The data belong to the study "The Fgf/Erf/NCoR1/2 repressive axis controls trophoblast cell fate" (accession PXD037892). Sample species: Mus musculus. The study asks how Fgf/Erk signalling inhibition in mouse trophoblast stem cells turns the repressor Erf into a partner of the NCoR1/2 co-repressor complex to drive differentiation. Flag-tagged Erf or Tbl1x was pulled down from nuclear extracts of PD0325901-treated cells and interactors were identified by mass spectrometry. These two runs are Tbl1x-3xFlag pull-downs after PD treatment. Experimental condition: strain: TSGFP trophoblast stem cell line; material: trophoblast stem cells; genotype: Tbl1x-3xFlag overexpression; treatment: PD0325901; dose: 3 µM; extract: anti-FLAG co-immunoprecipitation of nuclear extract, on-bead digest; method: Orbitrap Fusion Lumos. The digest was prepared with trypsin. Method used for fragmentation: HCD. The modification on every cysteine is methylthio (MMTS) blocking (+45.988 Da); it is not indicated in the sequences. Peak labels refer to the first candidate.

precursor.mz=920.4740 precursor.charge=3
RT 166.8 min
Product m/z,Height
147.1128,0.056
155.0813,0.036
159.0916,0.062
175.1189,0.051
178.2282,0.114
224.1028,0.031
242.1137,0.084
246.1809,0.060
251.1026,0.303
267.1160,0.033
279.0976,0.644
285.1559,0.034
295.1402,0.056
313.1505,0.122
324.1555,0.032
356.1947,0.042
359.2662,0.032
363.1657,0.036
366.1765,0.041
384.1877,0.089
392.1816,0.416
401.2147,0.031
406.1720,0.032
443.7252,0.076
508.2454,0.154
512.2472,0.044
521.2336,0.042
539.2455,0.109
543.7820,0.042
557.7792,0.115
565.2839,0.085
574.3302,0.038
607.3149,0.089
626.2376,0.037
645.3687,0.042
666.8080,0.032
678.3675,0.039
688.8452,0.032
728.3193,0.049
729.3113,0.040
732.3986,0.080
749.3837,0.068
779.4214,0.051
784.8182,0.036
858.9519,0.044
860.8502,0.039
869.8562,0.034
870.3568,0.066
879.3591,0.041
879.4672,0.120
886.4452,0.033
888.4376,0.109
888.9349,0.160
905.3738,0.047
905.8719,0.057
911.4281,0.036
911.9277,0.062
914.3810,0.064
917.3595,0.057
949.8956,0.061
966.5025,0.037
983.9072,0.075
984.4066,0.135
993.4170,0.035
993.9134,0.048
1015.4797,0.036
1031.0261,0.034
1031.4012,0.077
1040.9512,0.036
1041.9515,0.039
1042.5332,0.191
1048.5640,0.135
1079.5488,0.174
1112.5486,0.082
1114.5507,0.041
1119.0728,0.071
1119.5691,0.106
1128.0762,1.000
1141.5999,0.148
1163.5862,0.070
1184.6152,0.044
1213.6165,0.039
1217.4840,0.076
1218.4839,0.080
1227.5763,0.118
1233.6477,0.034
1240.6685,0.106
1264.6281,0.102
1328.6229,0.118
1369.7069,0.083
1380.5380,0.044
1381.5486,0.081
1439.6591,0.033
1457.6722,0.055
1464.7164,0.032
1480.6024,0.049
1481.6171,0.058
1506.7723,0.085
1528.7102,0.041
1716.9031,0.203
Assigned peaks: 175.1189 y1 +R, 574.3302 y5, 645.3687 y6 +A, 732.3986 y7 +S, 879.4672 y8 +F, 1042.5332 y9 +Y, 1141.5999 y10 +V, 1240.6685 y11 +V, 1369.7069 y12 +E, 1506.7723 y13 +H, 1716.9031 y15 +PL, 858.9519 y15(2+), 966.5025 y17(2+) +SQ, 1031.0261 y18(2+) +E, 1079.5488 y19(2+) +P, 1128.0762 y20(2+) +P, 1184.6152 y21(2+) +L, 279.0976 b2 +DY, 392.1816 b3 +L, 1119.0728 y20-H2O(2+), 1119.5691 y20-NH3(2+), 251.1026 a2, 295.1402 internal SQP-H2O, 313.1505 internal SQP, 324.1555 internal PPE, 366.1765 internal HEV, 539.2455 internal PPESQ
Possible identities:
#1 DYLLPPESQPLHEVVYFSAANTLR	0.99
Theoretical neutral mass: 2758.3966 Da; Explained intensity: 50%; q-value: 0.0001; Observed mass: 2758.400 Da; Order taken from the database: D1-Y2, S8-Q9, P10-L11, A20-L23